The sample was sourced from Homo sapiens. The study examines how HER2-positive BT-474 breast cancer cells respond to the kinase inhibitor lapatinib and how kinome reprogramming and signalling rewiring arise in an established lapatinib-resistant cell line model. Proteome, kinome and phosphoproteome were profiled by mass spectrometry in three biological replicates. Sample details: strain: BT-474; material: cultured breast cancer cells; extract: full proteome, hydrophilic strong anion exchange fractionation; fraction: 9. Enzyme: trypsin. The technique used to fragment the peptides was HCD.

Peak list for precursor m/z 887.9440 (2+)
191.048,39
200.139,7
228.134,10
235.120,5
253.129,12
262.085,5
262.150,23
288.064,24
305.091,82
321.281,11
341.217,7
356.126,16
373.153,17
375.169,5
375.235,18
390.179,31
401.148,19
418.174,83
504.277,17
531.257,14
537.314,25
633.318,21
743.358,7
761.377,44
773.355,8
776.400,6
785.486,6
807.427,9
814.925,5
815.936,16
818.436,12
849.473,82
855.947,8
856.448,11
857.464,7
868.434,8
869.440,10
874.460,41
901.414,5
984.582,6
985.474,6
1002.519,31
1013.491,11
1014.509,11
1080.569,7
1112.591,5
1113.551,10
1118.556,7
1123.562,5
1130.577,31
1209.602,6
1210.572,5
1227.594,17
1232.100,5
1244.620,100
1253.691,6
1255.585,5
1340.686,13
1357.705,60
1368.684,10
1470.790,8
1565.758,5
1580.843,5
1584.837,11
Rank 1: (carb)-M(ox)NLLNQQIQEELSR - high
Modifications: carbamylation on the N-terminus and oxidation on M1
Formula: C72H123N23O27S
Mass error: +3.1 ppm
Bonds covered: 12 of 13
Source protein: Golgin subfamily B member 1 (GOLGB1, Q14789)
Residues: 1894-1907
Stretches of unproven order: S13-R14
Identified fragments:
262.15 → y2
375.24 → y3
504.28 → y4
633.32 → y5
761.38 → y6
874.46 → y7
1002.52 → y8
1130.58 → y9
1244.62 → y10
1357.71 → y11
1470.79 → y12
1584.84 → y13
191.05 → b1
305.09 → b2
418.17 → b3
531.26 → b4
773.36 → b6
901.41 → b7
1014.51 → b8
856.45 → y7-H2O
1113.55 → y9-NH3
1227.59 → y10-NH3
1340.69 → y11-NH3
288.06 → b2-NH3
401.15 → b3-NH3
390.18 → a3
200.14 → internal NL-CO
228.13 → internal NL
341.22 → internal NLL